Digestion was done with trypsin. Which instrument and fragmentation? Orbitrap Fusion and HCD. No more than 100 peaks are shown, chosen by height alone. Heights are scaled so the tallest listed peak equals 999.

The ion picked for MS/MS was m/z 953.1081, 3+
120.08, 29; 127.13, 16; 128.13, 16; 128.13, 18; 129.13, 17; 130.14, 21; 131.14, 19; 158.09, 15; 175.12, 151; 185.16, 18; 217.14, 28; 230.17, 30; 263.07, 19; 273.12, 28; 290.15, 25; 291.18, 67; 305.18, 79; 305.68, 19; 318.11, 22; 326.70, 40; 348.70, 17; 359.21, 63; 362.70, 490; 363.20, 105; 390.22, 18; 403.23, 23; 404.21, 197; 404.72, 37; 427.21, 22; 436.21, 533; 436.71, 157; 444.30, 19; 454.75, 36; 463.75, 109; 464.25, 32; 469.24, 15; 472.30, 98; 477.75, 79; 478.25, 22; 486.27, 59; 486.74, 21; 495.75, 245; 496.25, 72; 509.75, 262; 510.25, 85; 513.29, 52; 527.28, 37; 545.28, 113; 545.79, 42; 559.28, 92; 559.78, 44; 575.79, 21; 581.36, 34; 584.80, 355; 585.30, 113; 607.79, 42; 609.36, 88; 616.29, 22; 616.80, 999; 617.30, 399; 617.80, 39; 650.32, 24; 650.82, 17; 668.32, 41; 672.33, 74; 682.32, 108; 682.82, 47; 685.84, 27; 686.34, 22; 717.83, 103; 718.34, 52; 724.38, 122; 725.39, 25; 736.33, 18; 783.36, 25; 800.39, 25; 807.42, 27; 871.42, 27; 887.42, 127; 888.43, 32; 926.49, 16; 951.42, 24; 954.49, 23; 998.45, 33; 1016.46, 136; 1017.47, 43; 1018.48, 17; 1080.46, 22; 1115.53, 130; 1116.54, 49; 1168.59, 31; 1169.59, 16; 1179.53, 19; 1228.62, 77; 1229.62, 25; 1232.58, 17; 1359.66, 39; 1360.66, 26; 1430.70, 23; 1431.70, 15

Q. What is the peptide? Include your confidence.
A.
1) [TMT6plex]-ELHDM[Oxidation]FVDMAMLVESQGEM[Oxidation]IDR	99%

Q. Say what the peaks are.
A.
175.12: y1
290.15: y2
403.23: y3
736.33: y6
951.42: y8
1080.46: y9
1179.53: y10
359.21: b1
472.30: b2
609.36: b3
305.18: b3^2+
724.38: b4
362.70: b4^2+
871.42: b5
436.21: b5^2+
1018.48: b6
509.75: b6^2+
559.28: b7^2+
1232.58: b8
616.80: b8^2+
682.32: b9^2+
717.83: b10^2+
158.09: y1-NH3
273.12: y2-NH3
486.27: y4-CH4SO
672.33: y6-CH4SO
800.39: y7-CH4SO
887.42: y8-CH4SO
1016.46: y9-CH4SO
1115.53: y10-CH4SO
1228.62: y11-CH4SO
1359.66: y12-CH4SO
1430.70: y13-CH4SO
807.42: b5-CH4SO
427.21: b5-H2O^2+
954.49: b6-CH4SO
1168.59: b8-CH4SO
607.79: b8-H2O^2+
444.30: a2
581.36: a3
263.07: internal DM[Oxidation]
318.11: internal DMA
120.08: imm(F)
230.17: intact tag
127.13: tag reporter
128.13: tag reporter
128.13: tag reporter
129.13: tag reporter
130.14: tag reporter
131.14: tag reporter
305.68: b3^2+ isotope
363.20: b4^2+ isotope
436.71: b5^2+ isotope
510.25: b6^2+ isotope
559.78: b7^2+ isotope
617.30: b8^2+ isotope
617.80: b8^2+ 2nd isotope
682.82: b9^2+ isotope
718.34: b10^2+ isotope
725.39: b4 isotope
888.43: y8-CH4SO isotope
1017.47: y9-CH4SO isotope
1116.54: y10-CH4SO isotope
1169.59: b8-CH4SO isotope
1229.62: y11-CH4SO isotope
1360.66: y12-CH4SO isotope
1431.70: y13-CH4SO isotope

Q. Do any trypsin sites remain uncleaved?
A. Zero.

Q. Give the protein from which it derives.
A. Syntaxin-1B (Stx1b, P61265), residues 210 to 231.

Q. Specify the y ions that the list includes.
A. y1, y2, y3, y6, y8, y9 and y10.

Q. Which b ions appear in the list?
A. b1, b2, b3, b4, b5, b6, b7, b8, b9 and b10.